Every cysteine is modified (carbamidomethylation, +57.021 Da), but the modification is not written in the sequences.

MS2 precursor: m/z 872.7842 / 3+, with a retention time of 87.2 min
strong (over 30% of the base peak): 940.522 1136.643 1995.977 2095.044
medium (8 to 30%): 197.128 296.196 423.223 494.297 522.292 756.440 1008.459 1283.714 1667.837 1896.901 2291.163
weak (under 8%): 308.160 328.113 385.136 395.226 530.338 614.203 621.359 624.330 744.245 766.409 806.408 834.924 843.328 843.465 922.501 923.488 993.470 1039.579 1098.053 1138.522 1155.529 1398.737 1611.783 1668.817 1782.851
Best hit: [Gln->pyro-Glu]-QTLPVVVNDGPDDFPVPSPELNKR (secure, 99%)
PTMs: cyclisation to pyroglutamate on the N-terminus
Intensity explained: 91%
Cleavages seen: 15 of 23
Source protein: Macro domain-containing protein (SMACR_03037, A0A8S8ZV40)
Peaks accounted for: 530.338 [y4] | 756.440 [y6] | 843.465 [y7] | 940.522 [y8] | 1039.579 [y9] | 1136.643 [y10] | 1283.714 [y11] | 1398.737 [y12] | 1667.837 [y15] | 1782.851 [y16] | 1896.901 [y17] | 1995.977 [y18] | 2095.044 [y19] | 2291.163 [y21] | 423.223 [b4] | 522.292 [b5] | 621.359 [b6] | 922.501 [y8-H2O] | 923.488 [y8-NH3] | 308.160 [b3-H2O] | 395.226 [a4] | 494.297 [a5] | 197.128 [int. PV] | 296.196 [int. PVV] | 328.113 [int. PDD] | 385.136 [int. DGPD] | 624.330 [int. PVVVND]

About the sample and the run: The sample comes from Sordaria macrospora. Recorded for this sample: strain: R19027 (wild type); genotype: wild type; genome: PRJNA391581; material: mycelium; time: 7 days; medium: BMM liquid medium; method: trypsin digestion, pH 8. Protein cleavage by trypsin.